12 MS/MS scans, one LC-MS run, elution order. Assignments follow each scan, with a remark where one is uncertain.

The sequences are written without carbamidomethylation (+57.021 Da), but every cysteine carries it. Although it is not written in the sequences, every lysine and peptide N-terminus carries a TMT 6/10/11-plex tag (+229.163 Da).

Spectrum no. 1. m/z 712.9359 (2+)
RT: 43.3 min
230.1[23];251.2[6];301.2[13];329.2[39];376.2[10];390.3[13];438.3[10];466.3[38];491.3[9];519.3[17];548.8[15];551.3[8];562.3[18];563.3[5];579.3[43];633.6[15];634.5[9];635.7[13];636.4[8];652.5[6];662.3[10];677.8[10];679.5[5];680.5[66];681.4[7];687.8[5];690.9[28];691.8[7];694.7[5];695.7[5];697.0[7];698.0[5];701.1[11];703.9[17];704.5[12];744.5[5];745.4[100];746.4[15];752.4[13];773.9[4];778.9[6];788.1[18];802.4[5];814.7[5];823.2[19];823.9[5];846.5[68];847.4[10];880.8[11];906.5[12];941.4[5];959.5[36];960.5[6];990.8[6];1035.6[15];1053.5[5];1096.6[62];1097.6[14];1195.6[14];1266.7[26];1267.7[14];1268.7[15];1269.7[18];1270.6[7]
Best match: VHLTPEE[Methyl]K
Est. probability: 90%
Backbone bonds with an ion: 6 of 7
What each peak is: 301.2 is a1, 329.2 is b1, 376.2 is y1, 438.3 is a2, 466.3 is b2, 519.3 is y2, 548.8 is y7 2+, 551.3 is a3, 579.3 is b3, 652.5 is a4, 662.3 is b4-H2O, 680.5 is b4, 681.4 is b4 13C, 703.9 is parent-H2O 2+, 745.4 is y4, 746.4 is y4 13C, 846.5 is y5, 847.4 is y5 13C, 906.5 is b6, 941.4 is y6-H2O, 959.5 is y6, 960.5 is y6 13C, 1096.6 is y7, 1097.6 is y7 13C

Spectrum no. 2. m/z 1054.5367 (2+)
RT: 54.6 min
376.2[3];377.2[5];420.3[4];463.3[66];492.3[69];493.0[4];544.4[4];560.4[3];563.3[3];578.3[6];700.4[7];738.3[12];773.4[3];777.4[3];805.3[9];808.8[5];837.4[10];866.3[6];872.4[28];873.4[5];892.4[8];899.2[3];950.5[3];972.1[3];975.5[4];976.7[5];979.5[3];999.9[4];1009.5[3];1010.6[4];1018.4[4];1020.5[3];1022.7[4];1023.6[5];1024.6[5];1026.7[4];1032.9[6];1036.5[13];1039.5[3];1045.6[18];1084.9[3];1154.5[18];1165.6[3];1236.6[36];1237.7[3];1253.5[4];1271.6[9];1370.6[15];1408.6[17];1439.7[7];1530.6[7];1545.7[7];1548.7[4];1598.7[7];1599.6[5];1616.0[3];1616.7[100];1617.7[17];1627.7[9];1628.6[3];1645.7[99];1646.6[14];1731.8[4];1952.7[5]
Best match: FN[Deamidated]AHGDANTIVCN[Deamidated]SK
Est. probability: 99%
Backbone bonds with an ion: 12 of 14
What each peak is: 376.2 is y1, 377.2 is b1, 463.3 is y2, 492.3 is b2, 560.4 is y3-H2O, 563.3 is b3, 578.3 is y3, 700.4 is b4, 738.3 is y4, 773.4 is y12 2+, 808.8 is y13 2+, 837.4 is y5, 866.3 is y14 2+, 872.4 is b6, 873.4 is b6 13C, 950.5 is y6, 1039.5 is b8-H2O, 1045.6 is parent-H2O 2+, 1165.6 is y8, 1236.6 is y9, 1237.7 is y9 13C, 1253.5 is b10-H2O, 1271.6 is b10, 1370.6 is b11, 1408.6 is y11, 1530.6 is b12, 1545.7 is y12, 1598.7 is y13-H2O, 1616.7 is y13, 1617.7 is y13 13C, 1627.7 is b13-H2O, 1645.7 is b13, 1646.6 is b13 13C, 1731.8 is y14

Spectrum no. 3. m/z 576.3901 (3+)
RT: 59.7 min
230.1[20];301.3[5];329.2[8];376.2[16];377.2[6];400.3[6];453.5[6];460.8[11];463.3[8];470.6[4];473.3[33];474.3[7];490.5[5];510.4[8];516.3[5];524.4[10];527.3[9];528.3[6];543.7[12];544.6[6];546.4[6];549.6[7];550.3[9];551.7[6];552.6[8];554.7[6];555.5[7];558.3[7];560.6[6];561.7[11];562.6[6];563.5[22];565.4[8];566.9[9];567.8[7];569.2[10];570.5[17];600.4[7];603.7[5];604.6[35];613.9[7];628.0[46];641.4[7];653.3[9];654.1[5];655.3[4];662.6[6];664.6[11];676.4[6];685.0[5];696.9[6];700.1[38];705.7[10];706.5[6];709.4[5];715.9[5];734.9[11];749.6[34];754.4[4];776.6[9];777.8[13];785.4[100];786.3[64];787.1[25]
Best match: VAQILKE[Methyl]PK
Est. probability: 85%
Alternatives: other (confidence 15%)
Backbone bonds with an ion: 7 of 8
What each peak is: 301.3 is a1, 329.2 is b1, 376.2 is y1, 377.2 is y1 13C, 400.3 is b2, 473.3 is y2, 474.3 is y2 13C, 510.4 is b3-H2O, 543.7 is y5 2+, 570.5 is parent-H2O 3+, 600.4 is y6 2+, 628.0 is b7 2+, 641.4 is b4, 664.6 is y7 2+, 700.1 is y8 2+, 754.4 is b5

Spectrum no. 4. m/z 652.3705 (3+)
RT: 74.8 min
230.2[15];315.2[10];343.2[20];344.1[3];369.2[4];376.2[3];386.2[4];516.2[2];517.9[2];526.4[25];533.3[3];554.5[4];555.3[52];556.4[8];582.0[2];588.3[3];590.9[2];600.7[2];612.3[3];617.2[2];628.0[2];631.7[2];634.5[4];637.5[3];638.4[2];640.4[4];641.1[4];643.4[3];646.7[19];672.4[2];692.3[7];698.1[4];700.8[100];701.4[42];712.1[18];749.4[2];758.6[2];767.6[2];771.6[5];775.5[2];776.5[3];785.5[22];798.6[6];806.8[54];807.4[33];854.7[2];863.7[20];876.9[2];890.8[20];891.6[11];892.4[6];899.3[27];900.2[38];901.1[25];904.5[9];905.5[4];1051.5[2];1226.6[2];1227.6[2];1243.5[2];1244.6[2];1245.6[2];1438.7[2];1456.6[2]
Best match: no confident match

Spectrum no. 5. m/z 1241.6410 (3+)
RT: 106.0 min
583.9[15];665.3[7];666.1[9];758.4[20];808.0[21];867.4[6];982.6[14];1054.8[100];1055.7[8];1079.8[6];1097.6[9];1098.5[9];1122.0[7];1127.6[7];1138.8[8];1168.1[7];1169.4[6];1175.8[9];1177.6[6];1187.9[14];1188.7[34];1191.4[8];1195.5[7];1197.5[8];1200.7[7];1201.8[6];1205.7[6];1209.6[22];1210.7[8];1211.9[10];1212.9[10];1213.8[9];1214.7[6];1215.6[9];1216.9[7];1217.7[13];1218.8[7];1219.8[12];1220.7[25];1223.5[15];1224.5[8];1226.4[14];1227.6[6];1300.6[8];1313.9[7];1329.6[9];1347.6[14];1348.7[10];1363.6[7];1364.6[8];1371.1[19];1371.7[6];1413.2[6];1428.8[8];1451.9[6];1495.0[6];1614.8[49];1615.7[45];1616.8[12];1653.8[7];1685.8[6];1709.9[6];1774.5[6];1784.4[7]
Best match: IHCNITESYPAVPPIWSVESDDPNLAAVLER via the M+1 peak
Est. probability: 85%
Alternatives: other (confidence 15%)
Backbone bonds with an ion: 6 of 30
What each peak is: 758.4 is b11 2+, 808.0 is y15 2+ or b12 2+, 982.6 is y9, 1054.8 is y19 2+ or b16 2+, 1097.6 is y10 or b7, 1138.8 is b18-H2O 2+, 1187.9 is y22 2+, 1195.5 is y11-NH3, 1329.6 is b9-H2O, 1347.6 is b9, 1348.7 is b9 13C, 1371.1 is b22 2+, 1428.8 is y13, 1614.8 is y15 or b12, 1709.9 is b29 2+, 1774.5 is b30 2+

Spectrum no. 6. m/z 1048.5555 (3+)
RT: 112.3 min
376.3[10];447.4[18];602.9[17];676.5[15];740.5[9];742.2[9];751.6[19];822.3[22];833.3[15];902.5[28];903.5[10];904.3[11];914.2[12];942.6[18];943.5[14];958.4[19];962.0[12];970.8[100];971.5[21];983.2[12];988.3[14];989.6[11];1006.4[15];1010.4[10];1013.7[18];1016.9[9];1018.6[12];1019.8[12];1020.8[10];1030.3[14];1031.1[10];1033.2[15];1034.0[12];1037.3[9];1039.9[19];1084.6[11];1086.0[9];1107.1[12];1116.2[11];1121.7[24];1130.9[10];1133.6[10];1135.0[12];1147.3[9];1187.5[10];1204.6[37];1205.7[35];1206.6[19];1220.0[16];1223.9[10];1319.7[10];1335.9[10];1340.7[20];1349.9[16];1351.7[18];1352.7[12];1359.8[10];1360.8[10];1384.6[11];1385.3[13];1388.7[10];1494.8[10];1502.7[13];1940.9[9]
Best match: LMSELVSN[Deamidated]GVQIYQFPTDDDTIAK
Est. probability: 85%
Alternatives: LMSELVSNGVQ[Deamidated]IYQFPTDDDTIAK (confidence 5%)
Too few site-determining ions to place the modification firmly.
Backbone bonds with an ion: 12 of 23
What each peak is (first sequence): 376.3 is y1, 447.4 is y2, 602.9 is y9 2+, 676.5 is y10 2+, 740.5 is y11 2+, 751.6 is b12 2+, 822.3 is y12 2+, 902.5 is b6, 903.5 is b6 13C, 942.6 is y14 2+, 970.8 is b15 2+, 971.5 is b7-H2O, 989.6 is b7, 1006.4 is y7, 1121.7 is y18 2+, 1204.6 is y9, 1205.7 is y9 13C, 1335.9 is y22 2+, 1351.7 is y10, 1352.7 is y10 13C, 1384.6 is b23 2+, 1388.7 is b11

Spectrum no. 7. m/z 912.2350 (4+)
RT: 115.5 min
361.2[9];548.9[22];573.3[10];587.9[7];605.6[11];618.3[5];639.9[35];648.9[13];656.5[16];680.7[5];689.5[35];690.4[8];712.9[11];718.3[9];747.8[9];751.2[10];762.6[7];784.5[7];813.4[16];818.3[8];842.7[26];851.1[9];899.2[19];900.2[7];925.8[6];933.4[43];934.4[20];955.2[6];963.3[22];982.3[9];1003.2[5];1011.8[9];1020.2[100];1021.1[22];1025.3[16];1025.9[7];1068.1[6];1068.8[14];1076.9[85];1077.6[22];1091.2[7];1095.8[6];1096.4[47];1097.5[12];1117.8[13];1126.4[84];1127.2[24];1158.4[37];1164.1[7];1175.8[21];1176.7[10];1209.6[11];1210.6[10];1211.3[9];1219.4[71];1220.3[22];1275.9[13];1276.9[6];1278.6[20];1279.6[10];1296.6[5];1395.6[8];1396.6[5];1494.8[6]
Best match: not identified

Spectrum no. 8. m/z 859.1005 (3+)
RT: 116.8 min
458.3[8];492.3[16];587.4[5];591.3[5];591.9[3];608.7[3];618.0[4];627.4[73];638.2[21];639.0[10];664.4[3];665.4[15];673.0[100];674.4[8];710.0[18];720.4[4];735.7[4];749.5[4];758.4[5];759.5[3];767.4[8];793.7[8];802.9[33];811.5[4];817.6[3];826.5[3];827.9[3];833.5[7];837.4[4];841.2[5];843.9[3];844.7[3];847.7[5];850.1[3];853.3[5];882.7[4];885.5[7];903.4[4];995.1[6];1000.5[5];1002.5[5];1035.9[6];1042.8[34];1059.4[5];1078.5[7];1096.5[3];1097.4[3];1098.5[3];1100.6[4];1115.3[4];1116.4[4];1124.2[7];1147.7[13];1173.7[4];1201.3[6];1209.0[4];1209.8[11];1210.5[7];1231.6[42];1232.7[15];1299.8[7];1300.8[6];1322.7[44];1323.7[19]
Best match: VEESTQVGGDPFPAVFGDFLGR and a sodium ion in place of a proton (+21.982 Da), position not fixed by the fragments
Est. probability: 90%
What each peak is: 458.3 is b2, 492.3 is y4, 587.4 is b3, 627.4 is b10 2+, 664.4 is y6, 674.4 is b4, 749.5 is b12 2+, 811.5 is y7, 833.5 is b14 2+, 885.5 is b6-H2O, 903.4 is b6, 995.1 is y19 2+, 1002.5 is b7, 1042.8 is b18 2+, 1078.5 is y10, 1124.2 is y21 2+, 1322.7 is y12, 1323.7 is y12 13C

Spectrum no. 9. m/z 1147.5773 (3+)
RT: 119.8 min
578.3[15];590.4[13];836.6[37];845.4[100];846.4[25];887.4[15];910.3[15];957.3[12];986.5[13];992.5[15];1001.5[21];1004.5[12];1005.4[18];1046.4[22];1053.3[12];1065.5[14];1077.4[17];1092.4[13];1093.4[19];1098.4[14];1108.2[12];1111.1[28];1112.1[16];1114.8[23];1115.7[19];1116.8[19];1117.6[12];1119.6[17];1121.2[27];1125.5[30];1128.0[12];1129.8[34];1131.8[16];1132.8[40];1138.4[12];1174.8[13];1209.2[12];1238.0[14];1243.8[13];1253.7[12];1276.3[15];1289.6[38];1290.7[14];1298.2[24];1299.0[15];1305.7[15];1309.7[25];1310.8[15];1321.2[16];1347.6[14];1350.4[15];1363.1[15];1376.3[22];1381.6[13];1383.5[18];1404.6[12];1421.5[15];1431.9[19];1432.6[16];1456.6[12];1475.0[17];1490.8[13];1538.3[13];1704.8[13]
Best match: QSGGSVGALEELENAFSLAEESCPGISDK via the M+1 peak
Est. probability: 65%
Alternatives: QSGGSVGALEELEN[Deamidated]AFSLAEESCPGISDK (confidence 20%); other (confidence 15%)
What each peak is (first sequence): 578.3 is y3, 836.6 is b15 2+, 845.4 is y6, 846.4 is y6 13C, 910.3 is b16 2+, 986.5 is b9, 1005.4 is y7, 1092.4 is y8, 1174.8 is b21 2+, 1209.2 is b22-H2O 2+, 1298.2 is b23 2+, 1350.4 is y10, 1404.6 is y11-NH3, 1421.5 is y11, 1431.9 is b26 2+

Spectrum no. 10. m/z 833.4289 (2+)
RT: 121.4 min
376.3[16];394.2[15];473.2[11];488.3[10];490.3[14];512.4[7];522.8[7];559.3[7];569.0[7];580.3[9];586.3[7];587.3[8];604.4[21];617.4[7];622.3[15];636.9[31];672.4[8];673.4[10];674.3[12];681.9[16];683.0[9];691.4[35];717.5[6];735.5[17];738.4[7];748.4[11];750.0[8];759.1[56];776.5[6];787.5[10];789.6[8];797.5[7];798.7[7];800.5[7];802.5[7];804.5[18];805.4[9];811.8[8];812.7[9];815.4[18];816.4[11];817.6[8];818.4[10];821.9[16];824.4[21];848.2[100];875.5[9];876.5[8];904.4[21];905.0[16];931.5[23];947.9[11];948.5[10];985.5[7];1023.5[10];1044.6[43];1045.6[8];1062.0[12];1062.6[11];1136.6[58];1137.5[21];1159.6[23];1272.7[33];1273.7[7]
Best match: MLDQTLLDLN[Deamidated]EM
Est. probability: 95%
Backbone bonds with an ion: 6 of 11
What each peak is: 394.2 is y3, 622.3 is y5, 717.5 is b4, 735.5 is y6, 800.5 is b5-H2O, 818.4 is b5, 824.4 is parent-H2O 2+, 931.5 is b6, 1044.6 is b7, 1045.6 is b7 13C, 1159.6 is b8, 1272.7 is b9, 1273.7 is b9 13C

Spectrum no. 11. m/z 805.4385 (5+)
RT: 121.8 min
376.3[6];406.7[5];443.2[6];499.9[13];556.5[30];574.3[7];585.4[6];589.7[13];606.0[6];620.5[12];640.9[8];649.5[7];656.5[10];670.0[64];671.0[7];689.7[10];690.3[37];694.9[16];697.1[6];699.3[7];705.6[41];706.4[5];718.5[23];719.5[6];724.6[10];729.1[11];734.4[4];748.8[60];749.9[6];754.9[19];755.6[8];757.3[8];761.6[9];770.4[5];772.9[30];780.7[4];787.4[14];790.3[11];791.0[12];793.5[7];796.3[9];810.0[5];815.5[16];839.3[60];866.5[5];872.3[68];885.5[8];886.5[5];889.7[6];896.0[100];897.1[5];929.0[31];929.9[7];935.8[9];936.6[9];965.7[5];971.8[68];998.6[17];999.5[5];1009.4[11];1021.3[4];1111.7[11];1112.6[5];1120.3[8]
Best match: LEIGQDLIQVAVAQYADTVRPEFYFN[Deamidated]THPTK
Est. probability: 45%
Alternatives: LEIGQDLIQVAVAQ[Deamidated]YADTVRPEFYFNTHPTK (confidence 20%); LEIGQDLIQVAVAQYADTVR[Deamidated]PEFYFNTHPTK (confidence 20%); other (confidence 15%)
Too few site-determining ions to place the modification firmly.
What each peak is (first sequence): 376.3 is y1, 406.7 is y5 2+, 499.9 is b7 2+, 556.5 is b8 2+ or y3-H2O, 574.3 is y3, 585.4 is b3, 620.5 is b9 2+, 670.0 is b10 2+, 694.9 is y15 3+, 705.6 is b11 2+, 718.5 is y16 3+, 770.4 is b5, 772.9 is y17 3+, 815.5 is y18 3+, 839.3 is y19 3+, 872.3 is y20 3+, 885.5 is b6, 886.5 is b6 13C, 896.0 is y21 3+, 929.0 is y22 3+, 935.8 is b15 2+, 971.8 is b16 2+ or y23 3+, 998.6 is b7, 999.5 is b7 13C, 1009.4 is y24 3+, 1111.7 is b8, 1112.6 is b8 13C

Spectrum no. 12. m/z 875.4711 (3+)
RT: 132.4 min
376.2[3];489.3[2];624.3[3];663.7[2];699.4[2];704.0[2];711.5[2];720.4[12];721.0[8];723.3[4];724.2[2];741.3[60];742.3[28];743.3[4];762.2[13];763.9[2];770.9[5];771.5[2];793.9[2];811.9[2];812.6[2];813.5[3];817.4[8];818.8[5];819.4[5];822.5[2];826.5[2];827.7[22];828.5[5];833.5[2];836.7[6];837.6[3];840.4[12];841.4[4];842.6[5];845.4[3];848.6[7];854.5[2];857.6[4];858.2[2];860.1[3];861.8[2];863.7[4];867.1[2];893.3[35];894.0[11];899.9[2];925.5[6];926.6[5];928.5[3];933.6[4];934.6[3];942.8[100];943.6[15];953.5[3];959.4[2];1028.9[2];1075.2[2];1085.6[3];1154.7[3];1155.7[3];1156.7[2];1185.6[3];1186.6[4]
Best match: LDQILLN[Deamidated]GN[Deamidated]NITMLVPGGEGPEV
Est. probability: 40%
Alternatives: LDQILLN[Deamidated]GNN[Deamidated]ITMLVPGGEGPEV (confidence 35%); LDQILLNGN[Deamidated]N[Deamidated]ITMLVPGGEGPEV (confidence 5%); LDQ[Deamidated]ILLN[Deamidated]GNNITMLVPGGEGPEV (confidence 5%); other (confidence 15%)
Too few site-determining ions to place the modification firmly.
What each peak is (first sequence): 699.4 is b4, 720.4 is b11 2+, 723.3 is y8-H2O, 741.3 is y8, 742.3 is y8 13C, 762.2 is b12-H2O 2+, 770.9 is b12 2+, 812.6 is b5, 827.7 is b13-H2O 2+, 840.4 is y9, 841.4 is y9 13C, 893.3 is b14 2+, 925.5 is b6, 926.6 is b6 13C, 942.8 is b15 2+, 953.5 is y10, 1185.6 is y12

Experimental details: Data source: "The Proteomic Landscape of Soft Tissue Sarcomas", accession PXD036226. The sample was sourced from Homo sapiens. Sample details: material: formalin-fixed paraffin-embedded tumour tissue; clinical group: soft tissue sarcoma; mixed: 10 sarcoma patient samples plus pooled reference; fraction: high-pH fraction 04. The proteins had been digested by trypsin. Tandem mass spectra were obtained on Orbitrap Fusion Lumos by means of CID fragmentation. Low-resolution MS/MS; allow 0.5 m/z on fragment masses.